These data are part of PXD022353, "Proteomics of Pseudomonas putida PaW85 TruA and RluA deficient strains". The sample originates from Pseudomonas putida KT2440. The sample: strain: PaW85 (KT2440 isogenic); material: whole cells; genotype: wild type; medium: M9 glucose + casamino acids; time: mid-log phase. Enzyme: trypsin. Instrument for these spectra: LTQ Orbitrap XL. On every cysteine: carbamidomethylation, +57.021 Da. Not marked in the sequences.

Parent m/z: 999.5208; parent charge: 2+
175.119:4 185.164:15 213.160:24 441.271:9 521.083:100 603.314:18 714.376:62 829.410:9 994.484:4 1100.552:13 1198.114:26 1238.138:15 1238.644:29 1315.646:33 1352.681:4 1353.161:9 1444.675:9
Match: LVIDLETNGTLDPEEAIR (confidence 90%)
PTMs: none; Intensity explained: 44%; Backbone bonds with an ion: 7 of 17; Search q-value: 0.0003; Order not shown by the fragments: L1-V2, I3-D4, L5-E6, T7-N8, G9-L11, P13-I17
Labelled peaks: 175.119 (y1), 185.164 (a2), 213.160 (b2), 441.271 (b4), 714.376 (y6), 829.410 (y7), 1100.552 (y10), 1315.646 (y12)